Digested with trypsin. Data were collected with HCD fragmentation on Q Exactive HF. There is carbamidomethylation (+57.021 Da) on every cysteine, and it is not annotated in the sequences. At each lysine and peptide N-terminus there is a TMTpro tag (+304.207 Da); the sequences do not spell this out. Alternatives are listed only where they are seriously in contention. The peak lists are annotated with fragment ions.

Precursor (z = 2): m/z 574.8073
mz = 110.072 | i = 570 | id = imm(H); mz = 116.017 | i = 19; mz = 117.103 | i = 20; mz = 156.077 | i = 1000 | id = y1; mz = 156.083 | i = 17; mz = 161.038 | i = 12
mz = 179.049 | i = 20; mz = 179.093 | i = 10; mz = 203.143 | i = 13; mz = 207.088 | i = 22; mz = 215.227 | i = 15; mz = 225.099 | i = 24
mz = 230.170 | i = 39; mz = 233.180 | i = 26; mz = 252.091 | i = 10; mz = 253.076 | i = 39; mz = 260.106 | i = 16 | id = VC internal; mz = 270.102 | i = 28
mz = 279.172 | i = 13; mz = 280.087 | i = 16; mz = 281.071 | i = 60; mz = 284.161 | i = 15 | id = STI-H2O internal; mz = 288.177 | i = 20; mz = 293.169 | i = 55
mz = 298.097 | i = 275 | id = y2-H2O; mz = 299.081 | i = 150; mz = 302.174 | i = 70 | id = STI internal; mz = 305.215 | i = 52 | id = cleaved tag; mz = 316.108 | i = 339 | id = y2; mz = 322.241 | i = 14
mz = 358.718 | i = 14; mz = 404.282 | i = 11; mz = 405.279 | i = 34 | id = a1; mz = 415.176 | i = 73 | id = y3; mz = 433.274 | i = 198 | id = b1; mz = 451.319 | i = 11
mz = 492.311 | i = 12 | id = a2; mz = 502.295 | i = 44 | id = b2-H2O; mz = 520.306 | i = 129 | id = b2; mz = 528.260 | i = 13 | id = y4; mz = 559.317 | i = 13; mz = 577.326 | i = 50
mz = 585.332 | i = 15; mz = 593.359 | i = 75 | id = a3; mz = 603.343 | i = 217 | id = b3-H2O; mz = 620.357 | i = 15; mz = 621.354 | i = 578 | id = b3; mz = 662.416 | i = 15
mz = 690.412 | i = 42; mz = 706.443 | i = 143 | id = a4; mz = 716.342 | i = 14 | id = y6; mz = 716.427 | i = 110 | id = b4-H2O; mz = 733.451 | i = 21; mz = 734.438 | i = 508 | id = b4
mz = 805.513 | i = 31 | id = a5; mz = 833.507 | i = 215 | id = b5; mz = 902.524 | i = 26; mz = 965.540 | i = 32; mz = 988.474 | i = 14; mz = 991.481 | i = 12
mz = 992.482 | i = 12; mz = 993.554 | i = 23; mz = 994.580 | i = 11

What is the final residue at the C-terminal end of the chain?
It is histidine (H).

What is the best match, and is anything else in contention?
1) QSTIVCH, confident

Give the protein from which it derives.
DNA damage-binding protein 1 (DDB1, Q16531), residues 255 to 261.

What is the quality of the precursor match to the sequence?
Error +1.8 ppm vs. calculated m/z 574.8063.

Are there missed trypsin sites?
No, none.

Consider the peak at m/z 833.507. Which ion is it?
Ion b5 is the peak at m/z 833.507: the first 5 residues (QSTIV), charge 1+.